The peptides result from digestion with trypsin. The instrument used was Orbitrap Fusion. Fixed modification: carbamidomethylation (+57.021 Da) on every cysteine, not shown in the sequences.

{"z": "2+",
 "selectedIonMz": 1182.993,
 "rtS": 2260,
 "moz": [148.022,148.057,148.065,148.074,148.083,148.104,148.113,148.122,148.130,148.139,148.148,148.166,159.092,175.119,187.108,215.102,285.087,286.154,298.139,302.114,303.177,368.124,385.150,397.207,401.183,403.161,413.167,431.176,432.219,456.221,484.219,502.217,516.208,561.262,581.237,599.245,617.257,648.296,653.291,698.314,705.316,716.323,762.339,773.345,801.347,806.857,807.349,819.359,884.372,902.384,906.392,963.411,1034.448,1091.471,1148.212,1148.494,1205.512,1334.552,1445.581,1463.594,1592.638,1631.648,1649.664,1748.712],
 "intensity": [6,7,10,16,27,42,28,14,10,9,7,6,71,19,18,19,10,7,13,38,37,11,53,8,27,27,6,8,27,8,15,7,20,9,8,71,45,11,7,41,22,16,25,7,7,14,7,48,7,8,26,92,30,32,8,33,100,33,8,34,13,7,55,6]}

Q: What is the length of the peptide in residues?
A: It contains 25 residues.

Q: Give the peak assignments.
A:
  175.119 y1
  303.177 y3
  432.219 y4
  561.262 y5
  648.296 y6
  705.316 y7
  762.339 y8
  819.359 y9
  906.392 y10
  963.411 y11
  1034.448 y12
  1091.471 y13
  1148.494 y14
  1205.512 y15
  1334.552 y16
  1463.594 y17
  1592.638 y18
  1649.664 y19
  215.102 b2
  401.183 b3
  516.208 b4
  617.257 b5
  716.323 b6
  773.345 b7
  902.384 b8
  286.154 y3-NH3
  801.347 y9-H2O
  1445.581 y17-H2O
  1631.648 y19-H2O
  599.245 b5-H2O
  698.314 b6-H2O
  884.372 b8-H2O
  187.108 a2
  302.114 internal WD
  385.150 internal WDT-H2O
  403.161 internal WDT
  159.092 imm(W)

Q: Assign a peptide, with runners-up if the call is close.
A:
* DVWDTVGEEEGGGAGSGGGSEEGAR | 99%

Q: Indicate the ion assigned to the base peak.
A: m/z 1205.512, ion y15, the last 15 residues (GGGAGSGGGSEEGAR), charge 1+.

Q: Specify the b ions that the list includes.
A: b2, b3, b4, b5, b6, b7 and b8.

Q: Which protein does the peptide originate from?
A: Kinesin-like protein KIF1C (KIF1C, O43896), residues 802 to 826.

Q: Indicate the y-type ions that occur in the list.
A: y1, y3, y4, y5, y6, y7, y8, y9, y10, y11, y12, y13, y14, y15, y16, y17, y18 and y19.